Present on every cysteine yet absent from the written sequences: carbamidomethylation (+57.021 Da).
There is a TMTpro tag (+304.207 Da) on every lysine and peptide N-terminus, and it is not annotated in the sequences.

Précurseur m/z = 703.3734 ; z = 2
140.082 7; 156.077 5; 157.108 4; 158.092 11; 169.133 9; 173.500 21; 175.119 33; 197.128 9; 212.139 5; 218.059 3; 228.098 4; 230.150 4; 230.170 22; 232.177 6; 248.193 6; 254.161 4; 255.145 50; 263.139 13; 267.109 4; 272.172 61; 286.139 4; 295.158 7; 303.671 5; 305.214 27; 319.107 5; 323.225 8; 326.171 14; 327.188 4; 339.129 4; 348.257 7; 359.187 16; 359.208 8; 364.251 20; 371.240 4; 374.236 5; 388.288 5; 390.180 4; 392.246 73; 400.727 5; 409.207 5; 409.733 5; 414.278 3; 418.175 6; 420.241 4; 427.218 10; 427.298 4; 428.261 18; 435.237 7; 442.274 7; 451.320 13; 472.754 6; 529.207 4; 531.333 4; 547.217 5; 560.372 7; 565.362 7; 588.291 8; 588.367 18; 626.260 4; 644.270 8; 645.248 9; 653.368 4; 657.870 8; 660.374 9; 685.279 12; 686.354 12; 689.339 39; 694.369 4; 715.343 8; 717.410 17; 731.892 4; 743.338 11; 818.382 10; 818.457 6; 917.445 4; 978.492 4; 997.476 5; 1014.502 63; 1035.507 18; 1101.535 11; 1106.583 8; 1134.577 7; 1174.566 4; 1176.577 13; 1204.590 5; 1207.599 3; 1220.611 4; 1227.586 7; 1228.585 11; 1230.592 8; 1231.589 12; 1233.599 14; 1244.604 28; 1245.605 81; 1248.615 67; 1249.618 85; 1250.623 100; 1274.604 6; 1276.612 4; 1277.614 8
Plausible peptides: {"SPVETCGVPR": 0.99}
Elemental formula: C53[13C]7H101N15[15N]2O19S
Share of listed intensity explained: 41%
Backbone bonds with an ion: 9 of 9
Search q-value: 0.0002
Protein match: GRB2-associated binding protein 1 (Gab1, A0ABK0M2Z7)
Protein positions: 382-391
Taxon: Rattus norvegicus
Measured neutral mass: 1404.732 Da
Labelled peaks: 157.108 y1-H2O | 158.092 y1-NH3 | 175.119 y1 | 254.161 y2-H2O | 255.145 y2-NH3 | 272.172 y2 | 286.139 y5-NH3 2+ | 305.214 tag ion | 319.107 int(TCG) | 326.171 int(PVE) | 364.251 a1 | 371.240 y3 | 392.246 b1 | 418.175 int(TCGV) | 427.218 int(PVET) | 428.261 y4 | 560.372 a3 | 588.291 y5 | 588.367 b3 | 644.270 int(PVETCG) | 689.339 y6 | 694.369 p-H2O 2+ | 717.410 b4 | 818.382 y7 | 818.457 b5 | 917.445 y8 | 978.492 b6 | 997.476 y9-NH3 | 1014.502 y9 | 1035.507 b7 | 1106.583 a8 | 1134.577 b8

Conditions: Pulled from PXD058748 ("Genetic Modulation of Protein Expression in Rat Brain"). The material is from Rattus norvegicus. Sample conditions: material: whole brain. The peptides result from digestion with trypsin. MS instrument: Orbitrap Fusion | fragmentation: HCD.